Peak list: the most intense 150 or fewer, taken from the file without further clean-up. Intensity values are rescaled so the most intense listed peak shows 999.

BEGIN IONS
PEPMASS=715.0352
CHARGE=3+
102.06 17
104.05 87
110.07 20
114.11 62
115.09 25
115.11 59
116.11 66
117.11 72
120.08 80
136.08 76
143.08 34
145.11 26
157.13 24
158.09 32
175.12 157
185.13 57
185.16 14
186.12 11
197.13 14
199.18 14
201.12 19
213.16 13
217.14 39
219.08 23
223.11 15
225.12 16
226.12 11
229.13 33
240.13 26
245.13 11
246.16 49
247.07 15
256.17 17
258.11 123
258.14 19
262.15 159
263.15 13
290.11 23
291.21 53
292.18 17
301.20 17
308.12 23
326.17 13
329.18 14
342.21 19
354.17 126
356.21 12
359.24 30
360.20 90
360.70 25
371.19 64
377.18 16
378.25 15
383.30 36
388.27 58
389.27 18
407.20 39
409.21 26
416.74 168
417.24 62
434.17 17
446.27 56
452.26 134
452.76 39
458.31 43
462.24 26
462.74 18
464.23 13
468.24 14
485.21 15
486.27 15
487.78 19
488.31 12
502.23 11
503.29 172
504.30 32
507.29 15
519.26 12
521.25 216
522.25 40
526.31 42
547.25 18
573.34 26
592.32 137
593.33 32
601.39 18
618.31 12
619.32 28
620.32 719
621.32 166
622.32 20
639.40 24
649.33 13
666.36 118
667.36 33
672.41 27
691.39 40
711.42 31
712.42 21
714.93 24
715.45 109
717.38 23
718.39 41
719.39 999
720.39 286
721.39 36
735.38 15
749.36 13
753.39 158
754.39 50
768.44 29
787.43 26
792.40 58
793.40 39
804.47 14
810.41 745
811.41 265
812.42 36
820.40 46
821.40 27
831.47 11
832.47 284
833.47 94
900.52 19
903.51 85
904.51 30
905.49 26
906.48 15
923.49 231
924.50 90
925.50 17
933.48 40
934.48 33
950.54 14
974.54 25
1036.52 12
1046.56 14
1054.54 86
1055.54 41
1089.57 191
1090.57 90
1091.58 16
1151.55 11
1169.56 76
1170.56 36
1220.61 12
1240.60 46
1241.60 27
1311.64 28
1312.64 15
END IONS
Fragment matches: 175.12 = y1 +R, 246.16 = y2 +A, 359.24 = y3 +L, 446.27 = y4 +S, 503.29 = y5 +G, 666.36 = y6 +Y, 753.39 = y7 +S, 810.41 = y8 +G, 923.49 = y9 +L, 1054.54 = y10 +M, 1169.56 = y11 +D, 1240.60 = y12 +A, 1311.64 = y13 +A, 292.18 = b1 +[iTRAQ4plex]-F, 407.20 = b2 +D, 464.23 = b3 +G, 521.25 = b4 +G, 620.32 = b5 +V, 719.39 = b6 +V, 832.47 = b7 +I, 903.51 = b8 +A, 974.54 = b9 +A, 1089.57 = b10 +D, 1220.61 = b11 +M, 158.09 = y1-NH3, 229.13 = y2-NH3, 342.21 = y3-NH3, 486.27 = y5-NH3, 649.33 = y6-NH3, 735.38 = y7-H2O, 792.40 = y8-H2O, 905.49 = y9-H2O, 1036.52 = y10-H2O, 519.26 = y10-NH3 2+, 1151.55 = y11-H2O, 592.32 = a5, 691.39 = a6, 804.47 = a7, 115.09 = int(AA-CO), 143.08 = int(AA), 157.13 = int(IA-CO), 185.13 = int(IA), 185.16 = int(VI-CO), 201.12 = int(SL), 213.16 = int(VI), 217.14 = int(ML-CO), 219.08 = int(DM-CO), 240.13 = int(LGS-H2O), 245.13 = int(ML), 247.07 = int(DM), 256.17 = int(GVV), 258.11 = int(AAD), 258.14 = int(LGS), 290.11 = int(GSY-H2O), 308.12 = int(GSY), 329.18 = int(GSLA), 371.19 = int(IAAD), 104.05 = imm(M), 120.08 = imm(F), 136.08 = imm(Y), 145.11 = whole tag, 114.11 = tag reporter, 115.11 = tag reporter, 116.11 = tag reporter, 117.11 = tag reporter, 504.30 = y5 M+1, 522.25 = b4 M+1, 593.33 = a5 M+1, 621.32 = b5 M+1, 622.32 = b5 M+2, 667.36 = y6 M+1, 720.39 = b6 M+1, 721.39 = b6 M+2, 754.39 = y7 M+1, 811.41 = y8 M+1, 812.42 = y8 M+2, 833.47 = b7 M+1, 904.51 = b8 M+1, 924.50 = y9 M+1, 925.50 = y9 M+2, 1055.54 = y10 M+1, 1090.57 = b10 M+1, 1091.58 = b10 M+2, 1170.56 = y11 M+1, 1241.60 = y12 M+1, 1312.64 = y13 M+1
Best match: [iTRAQ4plex]-FDGGVVIAADMLGSYGSLAR
Confidence: firm, 99%
Modified residues: an iTRAQ 4-plex tag on the N-terminus
Error: -3.0 ppm
Intensity explained: 78%
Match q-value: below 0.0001
From protein: Proteasome subunit beta type-4 (Psmb4, P99026)
Location: 61-80
Organism: Mus musculus
Order not fixed by the main ion series: none

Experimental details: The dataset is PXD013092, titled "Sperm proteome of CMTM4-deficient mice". The sample analysed here came from Mus musculus. Cmtm4 knockout mice made by CRISPR-Cas9 show male infertility. Sperm proteins from pooled knockout and wild-type mice were compared by iTRAQ-labelled quantitative proteomics. Recorded for this sample: material: sperm; itraq mix: Cmtm4 knockout and wild type. Proteolytic enzyme: trypsin. The spectra were recorded on Q Exactive.